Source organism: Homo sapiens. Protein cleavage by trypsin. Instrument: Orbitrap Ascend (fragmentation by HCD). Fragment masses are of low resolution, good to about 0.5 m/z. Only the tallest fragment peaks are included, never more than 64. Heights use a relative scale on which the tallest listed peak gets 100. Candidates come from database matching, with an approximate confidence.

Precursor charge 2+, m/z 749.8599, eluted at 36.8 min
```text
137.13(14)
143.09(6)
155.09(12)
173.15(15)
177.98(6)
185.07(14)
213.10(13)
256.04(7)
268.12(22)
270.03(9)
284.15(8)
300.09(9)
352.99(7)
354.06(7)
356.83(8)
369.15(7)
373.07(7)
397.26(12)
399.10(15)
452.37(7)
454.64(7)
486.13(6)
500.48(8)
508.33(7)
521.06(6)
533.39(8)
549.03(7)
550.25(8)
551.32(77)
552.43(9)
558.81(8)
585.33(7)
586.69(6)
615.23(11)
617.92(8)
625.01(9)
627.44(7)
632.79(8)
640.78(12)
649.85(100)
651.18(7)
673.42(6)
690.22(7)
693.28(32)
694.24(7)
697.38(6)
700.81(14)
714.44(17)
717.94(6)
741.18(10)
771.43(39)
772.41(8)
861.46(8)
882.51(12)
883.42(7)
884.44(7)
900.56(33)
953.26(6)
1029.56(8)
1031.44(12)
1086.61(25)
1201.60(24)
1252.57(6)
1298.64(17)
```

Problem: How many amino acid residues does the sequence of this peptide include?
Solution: 14 residues.

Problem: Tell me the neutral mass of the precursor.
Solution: 1497.705 Da; that is (m/z − 1.00728) times 2.

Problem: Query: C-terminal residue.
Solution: Lysine, i.e. K.

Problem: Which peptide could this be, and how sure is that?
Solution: {"ISPDGEEGYPGELK(+8)": "almost certain, 99%"}

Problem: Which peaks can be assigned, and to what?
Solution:
137.13 → y1-H2O
155.09 → y1
173.15 → a2
268.12 → y2
397.26 → y3
452.37 → b5-H2O
533.39 → y5-H2O
551.32 → y5
552.43 → y5 iso1
640.78 → y12-H2O 2+
649.85 → y12 2+
693.28 → y13 2+
697.38 → y6-NH3
714.44 → y6
741.18 → prec-H2O 2+
771.43 → y7
772.41 → y7 iso1
882.51 → y8-H2O
900.56 → y8
1029.56 → y9
1086.61 → y10
1201.60 → y11
1298.64 → y12

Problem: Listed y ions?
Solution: y1, y2, y3, y5, y6, y7, y8, y9, y10, y11, y12 and y13.